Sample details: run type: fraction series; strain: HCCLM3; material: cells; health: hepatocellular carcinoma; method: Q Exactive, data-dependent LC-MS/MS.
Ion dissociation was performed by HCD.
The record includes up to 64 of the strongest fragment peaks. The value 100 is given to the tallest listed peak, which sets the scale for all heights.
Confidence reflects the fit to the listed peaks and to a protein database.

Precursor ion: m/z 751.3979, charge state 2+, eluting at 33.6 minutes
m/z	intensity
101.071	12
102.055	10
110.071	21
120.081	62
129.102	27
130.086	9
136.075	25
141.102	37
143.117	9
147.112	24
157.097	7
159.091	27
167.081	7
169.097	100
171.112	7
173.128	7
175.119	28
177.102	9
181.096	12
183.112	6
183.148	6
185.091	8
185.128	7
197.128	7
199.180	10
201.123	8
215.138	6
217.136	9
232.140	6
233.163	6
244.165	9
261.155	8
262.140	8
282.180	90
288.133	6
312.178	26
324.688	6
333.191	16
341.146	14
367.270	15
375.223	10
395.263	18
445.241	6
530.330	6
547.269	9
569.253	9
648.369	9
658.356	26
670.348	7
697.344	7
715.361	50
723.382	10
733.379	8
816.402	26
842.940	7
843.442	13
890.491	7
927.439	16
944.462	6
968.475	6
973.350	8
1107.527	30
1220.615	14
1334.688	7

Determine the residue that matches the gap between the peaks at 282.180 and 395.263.
Gap of 113.083 observed, consistent with residue mass 113.084 for leucine or isoleucine (L/I).

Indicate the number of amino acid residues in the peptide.
14 residues in total.

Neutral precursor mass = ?
Multiplying (m/z − 1.00728) by 2 gives a neutral mass of 1500.781 Da.

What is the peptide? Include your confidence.
PALLYQTPAGDLDK [99%]

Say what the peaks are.
- imm(Q), 101.071
- y1-H2O, 129.102
- y1-NH3, 130.086
- imm(Y), 136.075
- a2, 141.102
- y1, 147.112
- b2, 169.097
- internal AL, 185.128
- y2, 262.140
- b3, 282.180
- internal PAGD, 341.146
- a4, 367.270
- y3, 375.223
- b4, 395.263
- y5, 547.269
- internal PAGDLD, 569.253
- y7-H2O, 697.344
- y7, 715.361
- y8, 816.402
- y9-NH3, 927.439
- y9, 944.462
- y10, 1107.527
- y11, 1220.615

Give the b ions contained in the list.
b2, b3 and b4.